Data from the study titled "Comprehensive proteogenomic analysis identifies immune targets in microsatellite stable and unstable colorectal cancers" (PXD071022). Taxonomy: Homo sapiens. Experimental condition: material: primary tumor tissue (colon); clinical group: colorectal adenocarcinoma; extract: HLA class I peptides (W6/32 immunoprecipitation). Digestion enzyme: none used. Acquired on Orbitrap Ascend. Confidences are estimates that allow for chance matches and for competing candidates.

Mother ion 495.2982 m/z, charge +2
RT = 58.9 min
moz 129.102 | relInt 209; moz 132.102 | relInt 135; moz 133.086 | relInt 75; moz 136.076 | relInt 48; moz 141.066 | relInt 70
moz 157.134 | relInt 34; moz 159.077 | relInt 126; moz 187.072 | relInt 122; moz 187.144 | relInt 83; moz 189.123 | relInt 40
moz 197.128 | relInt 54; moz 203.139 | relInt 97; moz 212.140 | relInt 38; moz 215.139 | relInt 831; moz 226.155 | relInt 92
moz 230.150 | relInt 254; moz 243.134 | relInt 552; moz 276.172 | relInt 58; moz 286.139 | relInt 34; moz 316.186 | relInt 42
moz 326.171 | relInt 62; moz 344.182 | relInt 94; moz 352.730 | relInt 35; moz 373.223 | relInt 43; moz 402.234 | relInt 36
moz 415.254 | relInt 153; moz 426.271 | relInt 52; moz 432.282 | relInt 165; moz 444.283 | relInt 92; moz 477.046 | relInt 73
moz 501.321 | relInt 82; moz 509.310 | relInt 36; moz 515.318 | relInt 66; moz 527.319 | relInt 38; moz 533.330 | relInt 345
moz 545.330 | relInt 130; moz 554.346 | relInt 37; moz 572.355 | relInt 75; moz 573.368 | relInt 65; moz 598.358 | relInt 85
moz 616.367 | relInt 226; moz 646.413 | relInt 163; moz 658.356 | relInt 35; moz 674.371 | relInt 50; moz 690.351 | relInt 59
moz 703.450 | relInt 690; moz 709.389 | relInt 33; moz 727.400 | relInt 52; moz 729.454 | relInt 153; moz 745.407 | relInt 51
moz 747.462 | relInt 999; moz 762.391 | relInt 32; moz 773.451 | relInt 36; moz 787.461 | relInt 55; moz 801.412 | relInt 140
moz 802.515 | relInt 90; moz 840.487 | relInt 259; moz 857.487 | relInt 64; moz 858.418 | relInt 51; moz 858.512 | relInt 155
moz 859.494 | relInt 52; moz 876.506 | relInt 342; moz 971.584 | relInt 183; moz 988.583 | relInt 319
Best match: IETLTKTAL, high
Mass error: +1.4 ppm
Matched intensity: 55%
Cleavages seen: 7 of 8
From protein: Unconventional myosin-Ic (MYO1C, O00159)
Measured neutral mass: 988.582 Da
Stretches of unproven order: K6-T7
Annotated peaks: [(747.462, "y7"), (215.139, "a2"), (243.134, "b2"), (533.330, "y5"), (876.506, "y8"), (840.487, "b8-18"), (230.150, "internal-TK"), (432.282, "y4"), (646.413, "y6"), (415.254, "y4-17"), (729.454, "y7-18"), (132.102, "y1"), (203.139, "y2"), (344.182, "b3"), (444.283, "internal-TLTK"), (515.318, "y5-18"), (326.171, "b3-18"), (787.461, "b7"), (316.186, "a3"), (212.140, "internal-TK-18"), (402.234, "internal-TKTA")]
Apparently also in the isolation window: GEVPKFKAL [z=2] - b2 187.072, b3 286.139, b6 658.356, y6 703.450, y7 802.515, b8 857.487